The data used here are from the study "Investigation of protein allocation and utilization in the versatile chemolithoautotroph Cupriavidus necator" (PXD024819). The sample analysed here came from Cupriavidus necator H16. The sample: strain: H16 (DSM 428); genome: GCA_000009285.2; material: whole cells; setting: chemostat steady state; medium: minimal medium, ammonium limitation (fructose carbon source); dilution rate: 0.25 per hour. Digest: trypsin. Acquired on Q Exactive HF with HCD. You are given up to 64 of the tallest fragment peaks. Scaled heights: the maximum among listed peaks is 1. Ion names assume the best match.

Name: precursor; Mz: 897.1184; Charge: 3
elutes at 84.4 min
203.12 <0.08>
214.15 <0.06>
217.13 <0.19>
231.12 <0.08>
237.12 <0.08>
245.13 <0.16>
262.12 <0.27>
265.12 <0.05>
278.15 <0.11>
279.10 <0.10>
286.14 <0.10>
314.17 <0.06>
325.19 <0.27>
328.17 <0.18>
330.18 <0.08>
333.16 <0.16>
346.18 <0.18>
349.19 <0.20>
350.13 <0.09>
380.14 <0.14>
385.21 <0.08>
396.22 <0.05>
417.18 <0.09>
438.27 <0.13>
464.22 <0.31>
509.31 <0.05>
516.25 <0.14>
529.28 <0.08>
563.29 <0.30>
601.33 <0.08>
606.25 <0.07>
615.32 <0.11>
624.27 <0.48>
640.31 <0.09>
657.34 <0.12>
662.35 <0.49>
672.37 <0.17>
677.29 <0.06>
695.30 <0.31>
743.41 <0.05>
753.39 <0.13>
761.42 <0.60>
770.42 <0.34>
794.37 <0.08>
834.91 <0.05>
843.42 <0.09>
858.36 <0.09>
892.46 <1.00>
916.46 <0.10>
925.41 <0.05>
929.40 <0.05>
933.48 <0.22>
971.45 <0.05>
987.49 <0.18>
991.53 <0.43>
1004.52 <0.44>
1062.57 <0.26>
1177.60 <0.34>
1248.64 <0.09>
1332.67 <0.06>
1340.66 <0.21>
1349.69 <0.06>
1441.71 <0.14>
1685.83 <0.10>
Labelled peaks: 278.15 (y2 +MK), 349.19 (y3 +A), 464.22 (y4 +D), 563.29 (y5 +V), 662.35 (y6 +V), 761.42 (y7 +V), 892.46 (y8 +M), 991.53 (y9 +V), 1062.57 (y10 +A), 1177.60 (y11 +D), 1340.66 (y12 +Y), 1441.71 (y13 +T), 1685.83 (y15 +PF), 843.42 (y15++), 262.12 (b2 +FN), 333.16 (b3 +A), 529.28 (b5 +PV), 657.34 (b6 +Q), 770.42 (b7 +I), 933.48 (b8 +Y), 1004.52 (b9 +A), 1248.64 (b11 +PF), 1349.69 (b12 +T), 743.41 (y7-H2O), 834.91 (y15-NH3++), 640.31 (b6-NH3), 753.39 (b7-NH3), 916.46 (b8-NH3), 987.49 (b9-NH3), 1332.67 (b12-NH3), 203.12 (int. VM-CO), 217.13 (int. PF-CO), 231.12 (int. VM), 237.12 (int. TY-CO), 245.13 (int. PF), 265.12 (int. TY), 279.10 (int. YD), 286.14 (int. DAV), 314.17 (int. VVD), 325.19 (int. PVQ), 328.17 (int. PFT-H2O), 330.18 (int. VMV), 346.18 (int. PFT), 350.13 (int. YDA), 380.14 (int. TYD), 385.21 (int. VVDA), 396.22 (int. APVQ), 417.18 (int. DAVM), 438.27 (int. PVQI), 601.33 (int. PVQIY), 624.27 (int. PFTYD), 672.37 (int. PVQIYA), 695.30 (int. PFTYDA)
Best hit: FNAPVQIYAPFTYDAVMVVVDAMK [0.99]
PTMs: none
Formula: C126H189N27O34S2
Error: +0.1 ppm
Intensity explained: 93%
Source protein: ABC-type transporter, periplasmic component: HAAT family (livK2, Q0K7B6)
Position in protein: 320-343
Taxon: Cupriavidus necator
Order not fixed by the main ion series: F1-N2, P4-V5, P10-F11, M23-K24